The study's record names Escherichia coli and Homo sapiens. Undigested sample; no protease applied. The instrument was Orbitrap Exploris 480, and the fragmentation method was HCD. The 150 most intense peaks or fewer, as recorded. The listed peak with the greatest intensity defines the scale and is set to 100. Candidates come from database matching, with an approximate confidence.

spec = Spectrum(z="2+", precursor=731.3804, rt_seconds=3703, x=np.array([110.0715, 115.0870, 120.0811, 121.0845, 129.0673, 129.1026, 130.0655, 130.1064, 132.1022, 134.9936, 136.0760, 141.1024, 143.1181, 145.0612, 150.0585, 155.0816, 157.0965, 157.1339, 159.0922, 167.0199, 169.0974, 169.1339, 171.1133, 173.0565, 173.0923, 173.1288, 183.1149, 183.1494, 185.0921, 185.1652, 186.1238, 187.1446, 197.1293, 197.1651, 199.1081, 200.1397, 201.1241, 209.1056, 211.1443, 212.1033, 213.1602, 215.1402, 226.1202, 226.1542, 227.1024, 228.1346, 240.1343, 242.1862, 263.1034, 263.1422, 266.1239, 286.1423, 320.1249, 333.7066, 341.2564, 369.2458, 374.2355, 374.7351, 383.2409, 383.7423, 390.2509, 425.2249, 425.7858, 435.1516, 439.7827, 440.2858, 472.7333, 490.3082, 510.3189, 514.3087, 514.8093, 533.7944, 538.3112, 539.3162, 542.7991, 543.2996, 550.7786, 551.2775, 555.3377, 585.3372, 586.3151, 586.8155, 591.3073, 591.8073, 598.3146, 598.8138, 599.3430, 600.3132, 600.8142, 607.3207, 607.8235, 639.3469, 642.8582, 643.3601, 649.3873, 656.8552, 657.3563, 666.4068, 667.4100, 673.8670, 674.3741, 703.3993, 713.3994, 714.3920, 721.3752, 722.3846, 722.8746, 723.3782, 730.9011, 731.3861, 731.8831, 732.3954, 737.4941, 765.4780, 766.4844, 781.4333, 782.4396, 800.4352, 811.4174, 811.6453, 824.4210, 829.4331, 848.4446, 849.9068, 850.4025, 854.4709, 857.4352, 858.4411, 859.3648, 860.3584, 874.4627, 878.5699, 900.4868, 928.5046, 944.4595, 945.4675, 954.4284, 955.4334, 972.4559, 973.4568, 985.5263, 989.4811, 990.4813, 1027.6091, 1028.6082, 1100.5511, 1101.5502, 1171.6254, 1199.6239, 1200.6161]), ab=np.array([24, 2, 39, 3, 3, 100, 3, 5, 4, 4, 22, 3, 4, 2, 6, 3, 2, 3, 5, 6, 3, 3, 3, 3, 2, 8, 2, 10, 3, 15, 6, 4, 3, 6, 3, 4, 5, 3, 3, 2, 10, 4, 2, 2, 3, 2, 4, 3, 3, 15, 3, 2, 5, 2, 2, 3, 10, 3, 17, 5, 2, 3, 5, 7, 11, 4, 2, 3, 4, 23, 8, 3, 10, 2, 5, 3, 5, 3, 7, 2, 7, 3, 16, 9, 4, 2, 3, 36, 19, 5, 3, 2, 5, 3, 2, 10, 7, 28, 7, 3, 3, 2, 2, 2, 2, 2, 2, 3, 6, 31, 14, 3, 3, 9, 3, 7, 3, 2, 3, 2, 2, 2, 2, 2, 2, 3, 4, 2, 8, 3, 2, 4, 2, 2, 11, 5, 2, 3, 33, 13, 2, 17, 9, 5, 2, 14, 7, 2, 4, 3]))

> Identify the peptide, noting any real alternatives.
DGFDPRGNIKVLM
Certainty: 99%

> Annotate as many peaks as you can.
120.08 is immonium F, 121.08 is immonium F 13C, 145.06 is a2, 150.06 is y1, 173.06 is b2, 263.14 is y2, 320.12 is b3, 341.26 is internal-IKV, 425.22 is internal-PRGN, 435.15 is b4, 490.31 is y4, 514.31 is y9++, 514.81 is y9++ 13C, 538.31 is internal-PRGNI, 539.32 is internal-PRGNI 13C, 550.78 is b10++, 551.28 is b10++ 13C, 591.31 is b11-H2O++, 591.81 is b11-H2O++ 13C, 600.31 is b11++, 600.81 is b11++ 13C, 656.86 is b12++, 657.36 is b12++ 13C, 666.41 is internal-PRGNIK, 667.41 is internal-PRGNIK 13C, 673.87 is y12++, 674.37 is y12++ 13C, 722.87 is p-NH3++, 723.38 is p-NH3++ 13C, 731.39 is p++, 731.88 is p++ 13C, 859.36 is b8, 944.46 is a9, 945.47 is a9 13C, 955.43 is b9-NH3, 972.46 is b9, 973.46 is b9 13C, 1027.61 is y9, 1028.61 is y9 13C, 1100.55 is b10, 1101.55 is b10 13C, 1171.63 is a11, 1199.62 is b11

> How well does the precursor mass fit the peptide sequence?
The calculated value is m/z 731.3796, and the resulting error is +1.1 ppm.